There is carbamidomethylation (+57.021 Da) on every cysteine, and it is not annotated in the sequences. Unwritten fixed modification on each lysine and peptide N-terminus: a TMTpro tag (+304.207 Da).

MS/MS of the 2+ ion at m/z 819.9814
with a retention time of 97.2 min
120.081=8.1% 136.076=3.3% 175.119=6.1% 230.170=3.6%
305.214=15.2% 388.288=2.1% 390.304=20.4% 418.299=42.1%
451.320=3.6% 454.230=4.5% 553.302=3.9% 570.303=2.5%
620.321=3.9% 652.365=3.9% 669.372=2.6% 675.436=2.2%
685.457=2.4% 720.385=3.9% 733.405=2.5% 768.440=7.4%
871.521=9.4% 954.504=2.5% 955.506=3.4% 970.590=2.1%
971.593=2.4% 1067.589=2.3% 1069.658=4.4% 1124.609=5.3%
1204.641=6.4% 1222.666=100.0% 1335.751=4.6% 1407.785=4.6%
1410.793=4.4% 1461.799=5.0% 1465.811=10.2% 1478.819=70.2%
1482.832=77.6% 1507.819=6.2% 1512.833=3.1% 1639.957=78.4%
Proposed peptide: LPGLGEVVFFTR, probability 99%
Modifications: only the fixed ones; Molecular formula: C72[13C]7H124N16[15N]2O19; Monoisotopic mass: 1637.9466 Da; Precursor mass error: +1.0 ppm; Explained intensity: 27%; Bond coverage: 8 of 11; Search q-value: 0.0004; Measured neutral mass: 1637.948 Da; Order not shown by the fragments: G5-E6, F9-T11
Fragment assignments: y1+ 175.119 | y4+ 570.303 | y5+ 669.372 | y6+ 768.440 | y8+ 954.504 | y9+ 1067.589 | y10+ 1124.609 | b1+ 418.299 | b4+ 685.457 | b6+ 871.521 | b7+ 970.590 | b8+ 1069.658 | y11-NH3+ 1204.641 | a1+ 390.304 | internal-PGLGE 454.230 | internal-PGLGEV 553.302 | F immonium 120.081 | intact tag 305.214 | b7+ M+1 971.593

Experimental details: The specimen is from Rattus norvegicus. Conditions of this sample: material: hippocampus; time: young adult (8 weeks old at start); tmt mix: ethanol gavage and water gavage rats; fraction: 19. The proteins underwent trypsin digestion. What were the spectra measured on? Q Exactive HF.